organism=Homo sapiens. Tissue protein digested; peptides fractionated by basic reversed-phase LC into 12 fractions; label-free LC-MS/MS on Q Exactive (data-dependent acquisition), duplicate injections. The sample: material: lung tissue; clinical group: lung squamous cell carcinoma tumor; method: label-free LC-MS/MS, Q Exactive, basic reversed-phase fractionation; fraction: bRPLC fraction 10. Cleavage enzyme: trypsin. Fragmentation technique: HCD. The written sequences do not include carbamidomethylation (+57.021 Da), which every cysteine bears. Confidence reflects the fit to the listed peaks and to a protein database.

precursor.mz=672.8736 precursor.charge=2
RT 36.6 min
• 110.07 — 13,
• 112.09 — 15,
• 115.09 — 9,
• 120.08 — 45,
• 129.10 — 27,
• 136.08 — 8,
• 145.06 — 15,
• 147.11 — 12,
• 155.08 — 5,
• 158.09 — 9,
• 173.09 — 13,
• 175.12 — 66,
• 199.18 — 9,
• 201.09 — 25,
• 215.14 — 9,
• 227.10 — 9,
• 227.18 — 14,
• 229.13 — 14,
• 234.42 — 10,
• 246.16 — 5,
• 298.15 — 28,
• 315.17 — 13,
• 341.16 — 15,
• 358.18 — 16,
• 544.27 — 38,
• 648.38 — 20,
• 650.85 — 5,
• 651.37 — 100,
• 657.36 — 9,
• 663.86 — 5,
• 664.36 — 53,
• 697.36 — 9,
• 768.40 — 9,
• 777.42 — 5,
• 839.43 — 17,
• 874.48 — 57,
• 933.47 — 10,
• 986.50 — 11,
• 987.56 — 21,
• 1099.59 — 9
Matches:
1. [Carbamyl]-TGRLPEAAFLAR: 99%
Mods: carbamylation on the N-terminus; Chemical formula: C59H97N19O17; Mass error: +1.2 ppm; Bonds covered: 10 of 11; Species: Homo sapiens; Observed mass: 1343.733 Da; Order not fixed by the main ion series: G2-R3
Peaks accounted for:
immonium R-NH3	112.09
immonium F	120.08
b1	145.06
y1-NH3	158.09
internal-EA-CO	173.09
y1	175.12
internal-EA	201.09
internal-PE	227.10
y2-NH3	229.13
y2	246.16
b3-NH3	341.16
b3	358.18
y6	648.38
prec-H2O 2+	663.86
prec-NH3 2+	664.36
b6	697.36
b7	768.40
y7	777.42
b8	839.43
y8	874.48
b9	986.50
y9	987.56
b10	1099.59